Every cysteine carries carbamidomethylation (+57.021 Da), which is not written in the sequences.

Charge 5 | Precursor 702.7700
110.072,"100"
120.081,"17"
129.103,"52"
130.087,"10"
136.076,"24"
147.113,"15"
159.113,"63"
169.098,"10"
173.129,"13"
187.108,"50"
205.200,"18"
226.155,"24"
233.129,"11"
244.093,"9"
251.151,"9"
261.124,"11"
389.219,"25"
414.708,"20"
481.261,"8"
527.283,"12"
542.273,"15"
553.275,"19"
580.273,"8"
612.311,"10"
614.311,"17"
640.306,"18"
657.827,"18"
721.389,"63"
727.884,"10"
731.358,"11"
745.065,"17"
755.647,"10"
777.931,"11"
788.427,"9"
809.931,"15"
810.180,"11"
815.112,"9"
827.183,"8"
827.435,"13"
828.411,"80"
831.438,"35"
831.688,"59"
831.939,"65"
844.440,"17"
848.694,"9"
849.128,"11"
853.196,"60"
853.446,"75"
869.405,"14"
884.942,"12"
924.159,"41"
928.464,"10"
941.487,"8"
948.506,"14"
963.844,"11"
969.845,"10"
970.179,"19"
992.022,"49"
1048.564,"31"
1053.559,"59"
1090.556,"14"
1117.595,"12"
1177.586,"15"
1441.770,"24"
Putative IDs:
  VSSSIQHPETPLHISGFHLPYKPKPPQETEK selected as M+1 [55%]
  VSSSIQ(+0.98)HPETPLHISGFHLPYKPKPPQETEK [30%]
Either deamidation, or the instrument picked a heavier isotope.
Source protein: RNA-binding protein NOB1 (NOB1, Q9ULX3)
Position in protein: 112-142
Matched peaks for the leading candidate: 147.113 [y1], 731.358 [y6], 828.411 [y7], 414.708 [y7++], 1053.559 [y9], 527.283 [y9++], 1441.770 [y12], 721.389 [y12++], 481.261 [y12+++], 777.931 [y13++], 948.506 [y16++], 992.022 [y17++], 1048.564 [y18++], 745.065 [y19+++], 815.112 [y21+++], 924.159 [y24+++], 969.845 [y25+++], 187.108 [b2], 129.103 [y1-H2O], 130.087 [y1-NH3], 169.098 [b2-H2O], 159.113 [a2], 226.155 [internal KP], 233.129 [internal PY-CO], 251.151 [internal LH], 261.124 [internal PY], 389.219 [internal PYK], 110.072 [H immonium], 120.081 [F immonium], 136.076 [Y immonium], 970.179 [y25+++ isotope]

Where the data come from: Sampled organism(s): Homo sapiens. The sample: strain: HEK293; material: cells; method: SILAC labelling; fraction: 10. Protein digestion was performed with trypsin. Fragmentation | HCD.